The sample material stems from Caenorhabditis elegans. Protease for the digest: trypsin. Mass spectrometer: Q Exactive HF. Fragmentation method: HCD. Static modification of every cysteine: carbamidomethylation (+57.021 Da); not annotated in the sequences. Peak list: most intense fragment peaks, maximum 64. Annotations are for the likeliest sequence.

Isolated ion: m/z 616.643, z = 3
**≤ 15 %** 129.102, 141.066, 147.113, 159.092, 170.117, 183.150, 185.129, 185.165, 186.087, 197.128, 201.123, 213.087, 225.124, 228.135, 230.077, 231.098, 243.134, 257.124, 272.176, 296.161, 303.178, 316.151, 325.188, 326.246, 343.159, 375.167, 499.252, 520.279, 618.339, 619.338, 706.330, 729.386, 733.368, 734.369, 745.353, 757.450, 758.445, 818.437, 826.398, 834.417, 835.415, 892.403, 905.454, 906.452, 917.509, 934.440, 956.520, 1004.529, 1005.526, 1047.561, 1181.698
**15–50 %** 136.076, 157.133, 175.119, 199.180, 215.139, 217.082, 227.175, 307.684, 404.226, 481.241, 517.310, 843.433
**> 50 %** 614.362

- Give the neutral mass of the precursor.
  It is 1846.907 Da, since (m/z − 1.00728) × 3 gives that value.

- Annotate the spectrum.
  175.12	y1
303.18	y2
404.23	y3
517.31	y4
614.36	y5
307.68	y5 2+
729.39	y6
843.43	y7
956.52	y8
243.13	b2
499.25	b5
892.40	b8
826.40	y7-NH3
225.12	b2-H2O
296.16	b3-H2O
481.24	b5-H2O
745.35	b7-H2O
215.14	a2
157.13	internal-IA-CO
185.13	internal-IA
186.09	internal-AN
213.09	internal-DP
228.14	internal-LN
230.08	internal-ND
231.10	internal-TE
257.12	internal-ANA
343.16	internal-LND
136.08	imm(Y)

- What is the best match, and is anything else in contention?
  EIANAYTELNDPITQR - 0.99

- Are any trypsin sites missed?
  Count: 0.

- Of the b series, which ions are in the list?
  b2, b5 and b8.

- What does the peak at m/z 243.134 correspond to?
  m/z 243.134 is due to b2, that is, the first 2 residues (EI), charge 1+.

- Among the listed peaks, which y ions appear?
  y1, y2, y3, y4, y5, y6, y7 and y8.